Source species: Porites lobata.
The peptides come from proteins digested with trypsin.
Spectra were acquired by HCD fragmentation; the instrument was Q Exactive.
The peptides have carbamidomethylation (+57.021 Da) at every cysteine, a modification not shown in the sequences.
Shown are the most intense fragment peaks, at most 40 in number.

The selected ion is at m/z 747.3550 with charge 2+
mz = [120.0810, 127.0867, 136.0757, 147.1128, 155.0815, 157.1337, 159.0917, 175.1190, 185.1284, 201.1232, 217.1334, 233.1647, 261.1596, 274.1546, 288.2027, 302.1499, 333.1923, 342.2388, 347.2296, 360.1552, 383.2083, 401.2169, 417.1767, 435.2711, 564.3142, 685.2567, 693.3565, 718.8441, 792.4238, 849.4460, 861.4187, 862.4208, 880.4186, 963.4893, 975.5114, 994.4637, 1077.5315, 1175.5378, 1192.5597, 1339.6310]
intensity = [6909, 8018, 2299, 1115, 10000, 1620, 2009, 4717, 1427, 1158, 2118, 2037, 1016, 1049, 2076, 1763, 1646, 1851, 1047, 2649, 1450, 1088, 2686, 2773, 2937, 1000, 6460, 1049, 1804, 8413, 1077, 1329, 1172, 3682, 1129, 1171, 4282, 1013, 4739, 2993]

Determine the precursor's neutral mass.
M = (m/z − 1.00728) × 2 = 1492.695 Da.

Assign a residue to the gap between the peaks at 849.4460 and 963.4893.
The gap amounts to 114.0433; the matching residue is asparagine (N) at residue mass 114.0429.

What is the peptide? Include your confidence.
GPFDNNGVEEFLR 99%

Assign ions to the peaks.
120.0810 = imm F, 127.0867 = a2, 155.0815 = b2, 175.1190 = y1, 233.1647 = internal FL-CO, 261.1596 = internal FL, 274.1546 = a3, 288.2027 = y2, 302.1499 = b3, 360.1552 = internal PFD, 417.1767 = b4, 435.2711 = y3, 564.3142 = y4, 685.2567 = b7-NH3, 693.3565 = y5, 718.8441 = y12++, 792.4238 = y6, 849.4460 = y7, 963.4893 = y8, 1077.5315 = y9, 1175.5378 = y10-NH3, 1192.5597 = y10, 1339.6310 = y11